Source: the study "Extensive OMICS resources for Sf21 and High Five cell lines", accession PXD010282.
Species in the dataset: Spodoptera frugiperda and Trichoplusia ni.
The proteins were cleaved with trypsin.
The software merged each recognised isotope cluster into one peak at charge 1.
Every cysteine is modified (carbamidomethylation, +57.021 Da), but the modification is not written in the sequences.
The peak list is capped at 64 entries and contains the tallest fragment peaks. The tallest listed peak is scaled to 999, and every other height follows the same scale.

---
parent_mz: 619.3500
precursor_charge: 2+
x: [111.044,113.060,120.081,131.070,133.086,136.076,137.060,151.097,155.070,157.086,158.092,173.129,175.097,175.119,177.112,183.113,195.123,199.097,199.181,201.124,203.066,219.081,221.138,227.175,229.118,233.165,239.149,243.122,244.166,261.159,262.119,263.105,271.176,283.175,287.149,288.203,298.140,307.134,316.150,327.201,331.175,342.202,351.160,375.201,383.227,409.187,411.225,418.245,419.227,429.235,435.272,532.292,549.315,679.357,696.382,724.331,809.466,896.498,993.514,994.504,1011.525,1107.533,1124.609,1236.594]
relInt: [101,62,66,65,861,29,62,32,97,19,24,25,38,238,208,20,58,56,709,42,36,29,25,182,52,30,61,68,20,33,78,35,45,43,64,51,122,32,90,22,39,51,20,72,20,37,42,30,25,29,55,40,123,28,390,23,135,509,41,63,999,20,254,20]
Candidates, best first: {"ILDSLFNFIR": "confident, 99%"}
Mods: none | Theoretical neutral mass: 1236.6867 Da | Explained intensity: 68% | Backbone bonds with an ion: 9 of 9 | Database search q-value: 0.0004 | Precursor neutral mass: 1236.685 Da | Residues whose order the peaks leave open: none
Peaks accounted for: 120.081 = imm F; 158.092 = y1-NH3; 173.129 = SL-CO internal; 175.119 = y1; 183.113 = SL-H2O internal; 199.181 = a2; 201.124 = SL internal; 203.066 = DS internal; 227.175 = b2; 229.118 = LD internal; 233.165 = LF-CO internal; 261.159 = LF internal; 262.119 = FN internal; 271.176 = y2-NH3; 288.203 = y2; 298.140 = LDS-H2O internal; 316.150 = LDS internal; 342.202 = b3; 375.201 = LFN internal; 409.187 = FNF internal; 411.225 = b4-H2O; 418.245 = y3-NH3; 429.235 = b4; 435.272 = y3; 532.292 = y4-NH3; 549.315 = y4; 679.357 = y5-NH3; 696.382 = y5; 809.466 = y6; 896.498 = y7; 993.514 = y8-H2O; 994.504 = y8-NH3; 1011.525 = y8; 1124.609 = y9